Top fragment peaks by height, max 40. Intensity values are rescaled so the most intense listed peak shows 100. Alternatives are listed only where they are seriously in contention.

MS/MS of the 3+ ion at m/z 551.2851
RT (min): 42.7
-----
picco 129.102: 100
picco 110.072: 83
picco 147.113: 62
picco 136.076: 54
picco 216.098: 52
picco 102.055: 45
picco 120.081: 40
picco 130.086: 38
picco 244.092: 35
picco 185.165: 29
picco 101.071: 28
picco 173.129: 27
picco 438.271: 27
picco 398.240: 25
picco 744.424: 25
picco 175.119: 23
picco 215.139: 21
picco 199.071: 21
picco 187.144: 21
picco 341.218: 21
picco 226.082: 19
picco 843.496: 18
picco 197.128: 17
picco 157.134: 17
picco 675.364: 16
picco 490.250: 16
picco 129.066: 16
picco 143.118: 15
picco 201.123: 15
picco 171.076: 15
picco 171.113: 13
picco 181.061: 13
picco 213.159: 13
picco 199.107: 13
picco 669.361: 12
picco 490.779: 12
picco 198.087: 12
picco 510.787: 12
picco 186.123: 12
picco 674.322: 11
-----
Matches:
1) NEASGAAAHVIQENIK - very likely, 90%
PTMs: none | Calculated monoisotopic mass: 1650.8325 Da | Precursor error: +0.6 ppm | Bond coverage: 6 of 15 | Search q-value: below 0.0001 | Order not fixed by the main ion series: N1-E2, S4-A8, I11-I15
Matched peaks: y1 at 147.113 | y6 at 744.424 | y7 at 843.496 | y8++ at 490.779 | y13++ at 669.361 | b2 at 244.092 | y1-H2O at 129.102 | y1-NH3 at 130.086 | b2-H2O at 226.082 | a2 at 216.098 | int VIQ at 341.218 | Q immonium at 101.071 | E immonium at 102.055 | H immonium at 110.072

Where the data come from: Organism(s): Drosophila melanogaster. Proteins were proteolysed with trypsin. Which instrument and fragmentation? Q Exactive and HCD.